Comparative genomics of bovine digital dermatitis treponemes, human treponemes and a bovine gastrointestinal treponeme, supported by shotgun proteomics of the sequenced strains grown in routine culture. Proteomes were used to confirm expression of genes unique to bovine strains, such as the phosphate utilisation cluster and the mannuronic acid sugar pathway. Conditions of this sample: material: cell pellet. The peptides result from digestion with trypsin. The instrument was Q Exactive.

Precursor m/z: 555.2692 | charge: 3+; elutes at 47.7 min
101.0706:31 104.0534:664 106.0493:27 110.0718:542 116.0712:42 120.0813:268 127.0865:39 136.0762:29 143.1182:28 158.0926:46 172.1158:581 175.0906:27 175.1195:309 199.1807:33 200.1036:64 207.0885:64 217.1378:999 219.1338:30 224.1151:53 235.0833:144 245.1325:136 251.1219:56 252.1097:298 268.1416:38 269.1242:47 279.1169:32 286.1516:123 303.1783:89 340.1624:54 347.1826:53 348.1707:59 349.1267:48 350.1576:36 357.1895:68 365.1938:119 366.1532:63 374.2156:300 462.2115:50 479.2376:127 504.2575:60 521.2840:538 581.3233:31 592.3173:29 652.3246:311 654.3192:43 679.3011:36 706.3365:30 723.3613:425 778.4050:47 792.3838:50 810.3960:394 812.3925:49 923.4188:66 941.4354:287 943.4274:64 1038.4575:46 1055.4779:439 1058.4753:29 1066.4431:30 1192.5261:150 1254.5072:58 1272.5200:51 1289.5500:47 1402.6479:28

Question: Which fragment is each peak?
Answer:
ion	m/z
y1 +R	175.12
y2 +Q	303.18
y3 +A	374.22
y4 +F	521.28
y5 +M	652.32
y7 +SA	810.40
y9 +NM	1055.48
b2 +MI	245.13
b6	723.36
b8 +MS	941.44
y1-NH3	158.09
y2-NH3	286.15
y3-NH3	357.19
y4-NH3	504.26
y7-H2O	792.38
y9-NH3	1038.46
y11-NH3	1289.55
y12-NH3	1402.65
b6-NH3	706.34
b8-H2O	923.42
b8-H2O++	462.21
a2	217.14
AQ internal	200.10
NH-CO internal	224.12
MF-CO internal	251.12
NH internal	252.11
MF internal	279.12
INH internal	365.19
NHN internal	366.15
INHN internal	479.24
immonium Q	101.07
immonium M	104.05
immonium H	110.07
immonium F	120.08

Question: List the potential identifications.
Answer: MIINHNMSAMFAQR - 99%